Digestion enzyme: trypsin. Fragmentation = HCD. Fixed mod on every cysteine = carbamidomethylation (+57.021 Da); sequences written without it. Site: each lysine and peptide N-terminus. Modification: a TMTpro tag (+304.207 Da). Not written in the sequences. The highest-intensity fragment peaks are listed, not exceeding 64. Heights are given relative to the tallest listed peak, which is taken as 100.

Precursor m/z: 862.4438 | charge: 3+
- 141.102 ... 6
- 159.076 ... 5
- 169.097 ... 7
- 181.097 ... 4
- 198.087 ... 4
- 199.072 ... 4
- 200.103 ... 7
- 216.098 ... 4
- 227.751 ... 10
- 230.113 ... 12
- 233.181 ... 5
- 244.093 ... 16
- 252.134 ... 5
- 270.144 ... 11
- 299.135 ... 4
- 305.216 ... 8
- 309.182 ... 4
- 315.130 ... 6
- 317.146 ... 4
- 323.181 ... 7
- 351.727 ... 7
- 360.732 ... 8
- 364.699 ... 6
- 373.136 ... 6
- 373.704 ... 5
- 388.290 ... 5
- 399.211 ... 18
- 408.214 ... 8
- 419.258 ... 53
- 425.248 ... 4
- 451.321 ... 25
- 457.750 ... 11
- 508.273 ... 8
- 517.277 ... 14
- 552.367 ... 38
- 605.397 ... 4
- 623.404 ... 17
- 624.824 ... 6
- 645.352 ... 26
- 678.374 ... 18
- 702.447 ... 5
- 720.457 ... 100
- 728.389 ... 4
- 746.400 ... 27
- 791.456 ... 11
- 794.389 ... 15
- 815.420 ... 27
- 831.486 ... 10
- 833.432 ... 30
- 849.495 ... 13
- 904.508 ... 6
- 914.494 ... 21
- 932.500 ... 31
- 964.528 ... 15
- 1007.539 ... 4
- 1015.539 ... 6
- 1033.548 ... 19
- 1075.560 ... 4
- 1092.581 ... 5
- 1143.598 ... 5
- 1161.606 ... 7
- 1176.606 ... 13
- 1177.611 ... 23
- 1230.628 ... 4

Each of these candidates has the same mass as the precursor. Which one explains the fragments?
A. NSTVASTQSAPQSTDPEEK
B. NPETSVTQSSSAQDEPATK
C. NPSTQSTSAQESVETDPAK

Option B: NPETSVTQSSSAQDEPATK.

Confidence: secure
Peak identities: PA-CO internal at 141.102, SA internal at 159.076, PA internal at 169.097, QS-H2O internal at 198.087, AQ internal at 200.103, QS internal at 216.098, TQ internal at 230.113, QD internal at 244.093, PAT-H2O internal at 252.134, PAT internal at 270.144, TQS-H2O internal at 299.135, whole tag at 305.216, AQD internal at 315.130, TQS internal at 317.146, y4-H2O++ at 351.727, y4++ at 360.732, QDE internal at 373.136, b1 at 419.258, y1 at 451.321, y2 at 552.367, y3-H2O at 605.397, y3 at 623.404, b3 at 645.352, y4-H2O at 702.447, y4 at 720.457, b4-H2O at 728.389, b4 at 746.400, b5-H2O at 815.420, y5-H2O at 831.486, b5 at 833.432, y5 at 849.495, a6 at 904.508, b6-H2O at 914.494, b6 at 932.500, y6 at 964.528, b7-H2O at 1015.539, b7 at 1033.548, y7-NH3 at 1075.560, y7 at 1092.581, b8-H2O at 1143.598, b8 at 1161.606, b9-H2O at 1230.628